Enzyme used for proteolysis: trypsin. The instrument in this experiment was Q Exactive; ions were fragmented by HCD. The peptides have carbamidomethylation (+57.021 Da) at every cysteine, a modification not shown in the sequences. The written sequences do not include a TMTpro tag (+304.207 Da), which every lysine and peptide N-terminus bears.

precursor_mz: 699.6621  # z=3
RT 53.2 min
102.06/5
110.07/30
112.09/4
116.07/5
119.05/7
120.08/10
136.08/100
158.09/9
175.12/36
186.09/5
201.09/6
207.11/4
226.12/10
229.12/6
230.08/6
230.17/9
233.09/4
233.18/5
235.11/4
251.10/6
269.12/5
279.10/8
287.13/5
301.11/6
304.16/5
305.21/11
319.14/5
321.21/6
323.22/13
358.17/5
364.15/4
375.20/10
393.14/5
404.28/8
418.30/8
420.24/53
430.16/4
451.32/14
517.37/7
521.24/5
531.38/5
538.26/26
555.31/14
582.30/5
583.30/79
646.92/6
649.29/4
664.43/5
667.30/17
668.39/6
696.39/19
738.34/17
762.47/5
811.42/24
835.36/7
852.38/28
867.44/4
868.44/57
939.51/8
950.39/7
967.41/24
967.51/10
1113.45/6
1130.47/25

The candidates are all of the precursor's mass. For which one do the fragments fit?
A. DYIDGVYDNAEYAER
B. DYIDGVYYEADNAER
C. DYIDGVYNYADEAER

The answer is DYIDGVYDNAEYAER, option A. Compare the matched b and y ions: 15 for A, 11 for B and 11 for C.

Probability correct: 0.99
Fragment ions: [(175.12, "y1 +R"), (304.16, "y2 +E"), (375.20, "y3 +A"), (538.26, "y4 +Y"), (667.30, "y5 +E"), (738.34, "y6 +A"), (852.38, "y7 +N"), (967.41, "y8 +D"), (1130.47, "y9 +Y"), (420.24, "b1 +D"), (583.30, "b2 +Y"), (696.39, "b3 +I"), (811.42, "b4 +D"), (868.44, "b5 +G"), (967.51, "b6 +V"), (158.09, "y1-17"), (287.13, "y2-17"), (358.17, "y3-17"), (521.24, "y4-17"), (649.29, "y5-18"), (835.36, "y7-17"), (950.39, "y8-17"), (1113.45, "y9-17"), (555.31, "a2"), (668.39, "a3"), (939.51, "a6"), (186.09, "int. NA"), (201.09, "int. AE"), (207.11, "int. YA-28"), (229.12, "int. ID"), (230.08, "int. DN"), (235.11, "int. YA"), (251.10, "int. YD-28"), (279.10, "int. YD"), (301.11, "int. DNA"), (364.15, "int. AEY"), (393.14, "int. YDN"), (430.16, "int. DNAE"), (102.06, "Imm-E"), (112.09, "Imm-R-17"), (136.08, "Imm-Y"), (305.21, "tag ion")]